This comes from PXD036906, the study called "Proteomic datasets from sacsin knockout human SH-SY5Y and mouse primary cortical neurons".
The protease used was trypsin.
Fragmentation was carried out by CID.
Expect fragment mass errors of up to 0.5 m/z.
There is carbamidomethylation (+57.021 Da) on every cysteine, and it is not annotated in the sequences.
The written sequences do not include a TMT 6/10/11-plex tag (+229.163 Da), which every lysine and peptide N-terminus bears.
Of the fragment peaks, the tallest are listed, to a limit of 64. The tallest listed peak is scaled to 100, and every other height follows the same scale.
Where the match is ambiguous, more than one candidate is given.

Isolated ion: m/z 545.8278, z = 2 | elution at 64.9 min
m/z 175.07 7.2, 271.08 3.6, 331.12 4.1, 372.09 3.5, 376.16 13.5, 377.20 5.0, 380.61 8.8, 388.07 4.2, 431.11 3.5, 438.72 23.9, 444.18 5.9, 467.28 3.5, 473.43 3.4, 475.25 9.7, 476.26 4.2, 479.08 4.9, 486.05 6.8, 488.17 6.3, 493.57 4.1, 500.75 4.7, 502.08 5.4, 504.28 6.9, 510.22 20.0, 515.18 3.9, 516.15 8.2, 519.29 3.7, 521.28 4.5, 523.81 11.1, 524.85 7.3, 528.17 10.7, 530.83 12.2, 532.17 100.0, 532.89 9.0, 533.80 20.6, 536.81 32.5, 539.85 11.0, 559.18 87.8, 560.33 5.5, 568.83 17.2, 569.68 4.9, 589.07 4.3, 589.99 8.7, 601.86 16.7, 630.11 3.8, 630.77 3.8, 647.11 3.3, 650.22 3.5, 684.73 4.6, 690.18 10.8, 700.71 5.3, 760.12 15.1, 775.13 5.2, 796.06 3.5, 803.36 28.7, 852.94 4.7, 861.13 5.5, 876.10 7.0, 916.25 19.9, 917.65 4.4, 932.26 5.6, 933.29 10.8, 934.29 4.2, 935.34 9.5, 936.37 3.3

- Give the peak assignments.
  y1 = 175.07; y2-NH3 = 271.08; b1 = 331.12; y6 2+ = 380.61; b2 = 444.18; y4-NH3 = 515.18; y4 = 532.17; precursor-H2O 2+ = 536.81; b3 = 559.18; b3 M+1 = 560.33; y5-NH3 = 630.11; y5 = 647.11; b4 = 690.18; y6 = 760.12; b5 = 803.36; b6 = 916.25

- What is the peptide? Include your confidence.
  TLDMLIR
P(correct): 0.95
Alternatives: none

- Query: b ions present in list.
  b1, b2, b3, b4, b5 and b6.

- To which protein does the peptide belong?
  GTPase-activating Rap/Ran-GAP domain-like protein 3 (Garnl3, Q3V0G7), residues 422 to 428.